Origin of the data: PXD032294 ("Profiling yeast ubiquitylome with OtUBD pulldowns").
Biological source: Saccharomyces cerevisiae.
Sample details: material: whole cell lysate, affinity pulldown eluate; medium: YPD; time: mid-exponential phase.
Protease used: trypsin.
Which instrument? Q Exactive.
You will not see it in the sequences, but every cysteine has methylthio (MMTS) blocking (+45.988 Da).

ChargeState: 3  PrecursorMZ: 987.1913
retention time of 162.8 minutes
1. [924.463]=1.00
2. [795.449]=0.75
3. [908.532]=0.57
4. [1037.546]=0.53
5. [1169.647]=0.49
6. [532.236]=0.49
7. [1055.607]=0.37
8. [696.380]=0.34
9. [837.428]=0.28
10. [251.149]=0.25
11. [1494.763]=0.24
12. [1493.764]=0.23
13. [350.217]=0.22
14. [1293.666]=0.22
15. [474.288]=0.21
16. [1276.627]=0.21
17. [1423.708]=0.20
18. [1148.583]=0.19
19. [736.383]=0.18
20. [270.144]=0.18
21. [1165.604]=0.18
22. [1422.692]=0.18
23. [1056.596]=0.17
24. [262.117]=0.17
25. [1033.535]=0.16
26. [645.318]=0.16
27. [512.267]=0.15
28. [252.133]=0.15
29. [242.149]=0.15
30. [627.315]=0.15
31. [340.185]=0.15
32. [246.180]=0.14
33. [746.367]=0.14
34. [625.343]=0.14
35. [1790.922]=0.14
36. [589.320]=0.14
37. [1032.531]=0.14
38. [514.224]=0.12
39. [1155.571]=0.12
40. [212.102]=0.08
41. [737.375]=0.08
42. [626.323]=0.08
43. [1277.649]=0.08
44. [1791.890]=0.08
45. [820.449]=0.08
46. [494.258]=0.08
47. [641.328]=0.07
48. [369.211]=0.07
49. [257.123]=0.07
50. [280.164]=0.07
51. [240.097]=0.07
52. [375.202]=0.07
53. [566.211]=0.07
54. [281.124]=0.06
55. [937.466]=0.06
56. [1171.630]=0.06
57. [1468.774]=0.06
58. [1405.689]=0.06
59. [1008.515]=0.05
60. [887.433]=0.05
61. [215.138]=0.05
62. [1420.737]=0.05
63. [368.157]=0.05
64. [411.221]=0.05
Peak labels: y2+ at 246.18, y4+ at 474.29, y5+ at 589.32, y6+ at 736.38, y7+ at 837.43, y8+ at 924.46, y9+ at 1037.55, y10+ at 1165.60, y11+ at 1293.67, y12+ at 1422.69, y16+ at 1790.92, b2+ at 251.15, b3+ at 350.22, b5+ at 625.34, b6+ at 696.38, b7+ at 795.45, b8+ at 908.53, b9+ at 1055.61, b10+ at 1169.65, y10-NH3+ at 1148.58, y11-NH3+ at 1276.63, y12-NH3+ at 1405.69, b6-NH3++ at 340.19, internal-NP at 212.10, internal-QI at 242.15, internal-QQ at 257.12, internal-FN at 262.12, internal-PSLA at 369.21, internal-VFQ at 375.20
Peptide call: IHVFQAVIFNPSLAEQQISTFDDIVK
Confidence: 99%
Modified residues: none; Molecular formula: C137H211N33O40; Error: +1.0 ppm; Intensity explained: 65%; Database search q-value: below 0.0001; Protein's organism: Saccharomyces cerevisiae; Precursor neutral mass: 2958.552 Da